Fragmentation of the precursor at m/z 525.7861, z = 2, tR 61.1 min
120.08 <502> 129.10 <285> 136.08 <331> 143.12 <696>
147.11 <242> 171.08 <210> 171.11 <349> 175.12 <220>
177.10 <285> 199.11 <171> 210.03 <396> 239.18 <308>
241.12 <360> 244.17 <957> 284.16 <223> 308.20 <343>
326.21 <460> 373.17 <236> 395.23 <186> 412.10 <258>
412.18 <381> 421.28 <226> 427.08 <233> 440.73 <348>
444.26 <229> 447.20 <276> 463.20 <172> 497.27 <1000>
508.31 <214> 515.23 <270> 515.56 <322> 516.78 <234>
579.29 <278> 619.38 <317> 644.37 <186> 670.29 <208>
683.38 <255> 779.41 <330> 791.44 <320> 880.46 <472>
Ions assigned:
y1 +K 147.11
y2 +P 244.17
y5 +VYI 619.38
y6 +C[+57.0215] 779.41
y7 +T 880.46
y7++ 440.73
y8++ +L 497.27
b2 +GL 171.11
y1-H2O 129.10
a2 143.12
precursor-H2O++ 516.78
immonium Y 136.08
Matches: {"GLTC[+57.0215]VYIPK": 0.99}
Molecular formula: C48H79N11O13S
Mass error: -0.3 ppm
Intensity explained: 42%
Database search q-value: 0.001
Protein: Nephronectin (NPNT, Q6UXI9)
Species: Homo sapiens
Measured neutral mass: 1049.558 Da
Specificity: one end was not made by the enzyme
Residues whose order the peaks leave open: V5-I7

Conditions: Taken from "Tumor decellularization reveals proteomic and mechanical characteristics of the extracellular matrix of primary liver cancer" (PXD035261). organism=Homo sapiens. The digest was prepared with trypsin. How were the spectra acquired? On Orbitrap Fusion Lumos, using HCD.